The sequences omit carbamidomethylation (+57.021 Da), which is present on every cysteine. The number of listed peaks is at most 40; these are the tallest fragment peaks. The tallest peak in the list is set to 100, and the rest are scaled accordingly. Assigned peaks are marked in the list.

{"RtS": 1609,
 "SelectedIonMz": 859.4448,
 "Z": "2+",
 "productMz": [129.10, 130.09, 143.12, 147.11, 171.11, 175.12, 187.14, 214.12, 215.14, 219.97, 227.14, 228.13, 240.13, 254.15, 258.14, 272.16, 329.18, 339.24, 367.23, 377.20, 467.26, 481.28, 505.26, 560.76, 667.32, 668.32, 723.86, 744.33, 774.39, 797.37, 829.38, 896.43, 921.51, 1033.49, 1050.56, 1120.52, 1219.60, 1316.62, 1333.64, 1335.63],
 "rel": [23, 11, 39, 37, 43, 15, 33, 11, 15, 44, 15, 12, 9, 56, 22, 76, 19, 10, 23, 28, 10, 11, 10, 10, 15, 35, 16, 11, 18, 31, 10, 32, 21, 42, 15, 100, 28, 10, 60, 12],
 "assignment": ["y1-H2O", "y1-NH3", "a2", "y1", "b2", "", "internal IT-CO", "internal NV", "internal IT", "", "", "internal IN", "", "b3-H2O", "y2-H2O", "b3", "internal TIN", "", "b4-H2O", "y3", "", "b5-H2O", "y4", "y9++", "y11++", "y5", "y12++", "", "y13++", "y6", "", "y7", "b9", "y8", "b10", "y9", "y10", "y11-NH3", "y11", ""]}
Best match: GITINVSHVEYQTEK
Probability correct: 99%
PTMs: none; Chemical formula: C75H120N20O26; Error: +3.9 ppm; Bond coverage: 12 of 14; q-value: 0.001

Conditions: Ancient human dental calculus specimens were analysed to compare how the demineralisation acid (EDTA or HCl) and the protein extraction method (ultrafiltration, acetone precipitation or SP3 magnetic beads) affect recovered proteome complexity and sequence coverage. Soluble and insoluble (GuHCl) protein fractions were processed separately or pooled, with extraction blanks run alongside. Conditions of this sample: organism: Homo sapiens; material: ancient dental calculus; protein fraction: insoluble (GuHCl). Peptides were generated by digestion with trypsin.